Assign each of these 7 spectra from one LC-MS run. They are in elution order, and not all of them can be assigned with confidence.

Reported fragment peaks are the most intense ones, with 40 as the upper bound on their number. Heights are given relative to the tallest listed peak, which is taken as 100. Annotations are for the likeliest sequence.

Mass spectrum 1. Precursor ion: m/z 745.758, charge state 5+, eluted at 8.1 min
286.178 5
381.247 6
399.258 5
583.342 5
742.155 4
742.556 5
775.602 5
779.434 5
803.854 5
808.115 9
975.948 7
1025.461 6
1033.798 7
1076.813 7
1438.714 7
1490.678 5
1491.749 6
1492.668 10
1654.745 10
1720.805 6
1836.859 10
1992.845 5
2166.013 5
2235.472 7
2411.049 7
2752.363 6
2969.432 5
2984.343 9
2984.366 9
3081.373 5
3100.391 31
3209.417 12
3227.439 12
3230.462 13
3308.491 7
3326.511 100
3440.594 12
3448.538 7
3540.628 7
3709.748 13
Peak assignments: b3 (286.178) | b4-H2O (381.247) | b4 (399.258) | y5 (583.342) | p-H2O^5 (742.155) | y17^2 (975.948) | y27^3 (1033.798) | y12 (1438.714) | y26^2 (1492.668) | y29-H2O^2 (1654.745) | y16 (1836.859) | y19 (2166.013) | y26 (2984.343) | y27-H2O (3081.373) | y28-H2O (3209.417) | y28 (3227.439) | y29-H2O (3308.491) | y29 (3326.511) | y31 (3540.628)
Ranked matches:
  LATIVQDEESKVDMNTNSSSHPEKQEDEEPIPK (90%)
Modifications: none
Share of listed intensity explained: 57%

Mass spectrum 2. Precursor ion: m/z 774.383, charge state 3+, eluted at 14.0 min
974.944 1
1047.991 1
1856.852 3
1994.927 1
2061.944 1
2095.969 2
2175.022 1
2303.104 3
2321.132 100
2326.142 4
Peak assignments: y19-NH3 (2061.944) | b20 (2175.022) | p (2321.132)
Ranked matches:
  LEWVASISGGVSYTYYPDSVK (60%)

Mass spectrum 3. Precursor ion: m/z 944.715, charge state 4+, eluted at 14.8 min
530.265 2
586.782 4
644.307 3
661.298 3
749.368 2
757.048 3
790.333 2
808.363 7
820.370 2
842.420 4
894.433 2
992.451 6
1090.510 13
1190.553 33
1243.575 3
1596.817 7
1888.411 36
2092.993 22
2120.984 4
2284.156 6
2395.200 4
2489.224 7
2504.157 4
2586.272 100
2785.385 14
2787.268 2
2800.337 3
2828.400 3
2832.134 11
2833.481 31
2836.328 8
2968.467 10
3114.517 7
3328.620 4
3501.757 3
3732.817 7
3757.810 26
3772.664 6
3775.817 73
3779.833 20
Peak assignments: b5 (530.265) | b11-H2O^2 (586.782) | b12^2 (644.307) | b6 (661.298) | b14^2 (749.368) | b7 (808.363) | b16^2 (842.420) | b9 (992.451) | y19^2 (1090.510) | b11 (1190.553) | b15 (1596.817) | p^2 (1888.411) | y18 (2092.993) | y22 (2489.224) | y23 (2586.272) | y27 (2968.467) | p (3775.817)
Ranked matches:
  SKNAEMFPSPTPPLVSPTAVIEEENDDSVREFSR (90%)
Modifications: none
Share of listed intensity explained: 65%

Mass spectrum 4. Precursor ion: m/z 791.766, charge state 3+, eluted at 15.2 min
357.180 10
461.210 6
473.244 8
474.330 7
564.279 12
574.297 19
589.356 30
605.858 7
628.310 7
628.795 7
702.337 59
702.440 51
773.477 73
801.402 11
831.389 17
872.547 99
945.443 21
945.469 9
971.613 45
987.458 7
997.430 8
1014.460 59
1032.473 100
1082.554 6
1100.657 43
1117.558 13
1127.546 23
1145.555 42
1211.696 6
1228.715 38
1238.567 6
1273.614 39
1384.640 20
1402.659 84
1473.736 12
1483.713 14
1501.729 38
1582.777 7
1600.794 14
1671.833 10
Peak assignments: int(QEV) (357.180) | b4 (473.244) | y4 (474.330) | b10-H2O^2 (564.279) | b5 (574.297) | y5 (589.356) | y11-H2O^2 (605.858) | b11-H2O^2 (628.310) | b11-NH3^2 (628.795) | y6 (702.440) | y7 (773.477) | b7 (831.389) | y8 (872.547) | b8 (945.443) | y9 (971.613) | b9-H2O (1014.460) | b9 (1032.473) | y10 (1100.657) | a10 (1117.558) | b10-H2O (1127.546) | b10 (1145.555) | y11-NH3 (1211.696) | y11 (1228.715) | b11 (1273.614) | b12-H2O (1384.640) | b12 (1402.659) | a13 (1473.736) | b13-H2O (1483.713) | b13 (1501.729) | b14-H2O (1582.777) | b14 (1600.794) | b15 (1671.833)
Ranked matches:
  RTQSTQENSLQEVVAIDTLLK (99%)
Modifications: none
Share of listed intensity explained: 90%

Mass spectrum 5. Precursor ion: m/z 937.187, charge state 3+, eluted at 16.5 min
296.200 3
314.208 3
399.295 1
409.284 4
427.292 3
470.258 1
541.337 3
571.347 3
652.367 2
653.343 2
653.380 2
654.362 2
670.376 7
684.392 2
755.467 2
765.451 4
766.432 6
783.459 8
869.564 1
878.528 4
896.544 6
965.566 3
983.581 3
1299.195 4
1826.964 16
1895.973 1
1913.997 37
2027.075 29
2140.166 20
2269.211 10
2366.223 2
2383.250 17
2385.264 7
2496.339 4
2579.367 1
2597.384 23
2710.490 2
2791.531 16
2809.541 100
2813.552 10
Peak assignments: b3-H2O (296.200) | b3 (314.208) | a4 (399.295) | b4-H2O (409.284) | b4 (427.292) | int(INEL) (470.258) | b5 (541.337) | b6-H2O (652.367) | b6 (670.376) | a7 (755.467) | b7-H2O (765.451) | b7-NH3 (766.432) | b7 (783.459) | y8 (869.564) | b8-H2O (878.528) | b8 (896.544) | b9-H2O (965.566) | b9 (983.581) | y24^2 (1299.195) | y17 (1826.964) | y18-H2O (1895.973) | y18 (1913.997) | y19 (2027.075) | y20 (2140.166) | y21 (2269.211) | y22-NH3 (2366.223) | y22 (2383.250) | y23 (2496.339) | y24-H2O (2579.367) | y24 (2597.384) | y25 (2710.490) | p (2809.541)
Ranked matches:
  VLTINELISPNLDTESNSLLATPARK (90%)
Modifications: none
Share of listed intensity explained: 89%

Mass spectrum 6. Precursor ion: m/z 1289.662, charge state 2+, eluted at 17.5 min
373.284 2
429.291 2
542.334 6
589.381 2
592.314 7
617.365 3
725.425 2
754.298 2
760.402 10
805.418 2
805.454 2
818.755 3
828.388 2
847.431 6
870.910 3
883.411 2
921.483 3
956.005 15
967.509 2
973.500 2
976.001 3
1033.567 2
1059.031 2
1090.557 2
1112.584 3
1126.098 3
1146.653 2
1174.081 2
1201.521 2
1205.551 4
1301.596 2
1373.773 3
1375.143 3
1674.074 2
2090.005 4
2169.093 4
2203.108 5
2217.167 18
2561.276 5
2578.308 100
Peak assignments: y5 (592.314) | b6 (617.365) | y7 (760.402) | b8 (805.454) | y8 (847.431) | b10 (1033.567) | b11 (1146.653) | y11 (1205.551) | y12-NH3 (1301.596) | b13 (1373.773) | y20 (2090.005) | b21-H2O (2169.093) | y21 (2203.108) | p (2578.308)
Ranked matches:
  LVYLGASTDILNLDNESPASIMNK (90%)
Modifications: none
Share of listed intensity explained: 62%

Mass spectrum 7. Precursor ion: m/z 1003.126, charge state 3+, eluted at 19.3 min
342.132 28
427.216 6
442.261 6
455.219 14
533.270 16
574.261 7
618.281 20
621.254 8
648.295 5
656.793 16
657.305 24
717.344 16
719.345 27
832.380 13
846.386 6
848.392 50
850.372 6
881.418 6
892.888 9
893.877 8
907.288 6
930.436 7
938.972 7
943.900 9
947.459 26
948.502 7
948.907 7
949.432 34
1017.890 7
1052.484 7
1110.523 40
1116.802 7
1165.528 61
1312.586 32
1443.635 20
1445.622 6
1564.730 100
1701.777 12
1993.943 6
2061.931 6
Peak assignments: int(PED) (342.132) | b4 (442.261) | y5 (533.270) | int(PEDIY) (618.281) | int(PEDIYV) (717.344) | y6 (719.345) | b7-H2O (832.380) | y7 (848.392) | b7 (850.372) | y8-NH3 (930.436) | y8 (947.459) | b8 (949.432) | y9 (1110.523) | b10 (1165.528) | b11 (1312.586) | b12 (1443.635) | y13 (1564.730)
Ranked matches:
  QVTLTC(+57.02)M(+15.99)VTDFMPEDIYVEWTNNGK (90%)
Modifications: carbamidomethylation on C6 and oxidation on M7
Share of listed intensity explained: 72%

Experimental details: Sample species: Saccharomyces cerevisiae. Anti-HA immunoprecipitation of Whi7-HA, SP3 cleanup, trypsin digestion, TiO2 phosphopeptide enrichment, Evosep One LC, timsTOF Flex ddaPASEF positive mode. Recorded for this sample: genotype: wild type. Protein digestion was performed with trypsin.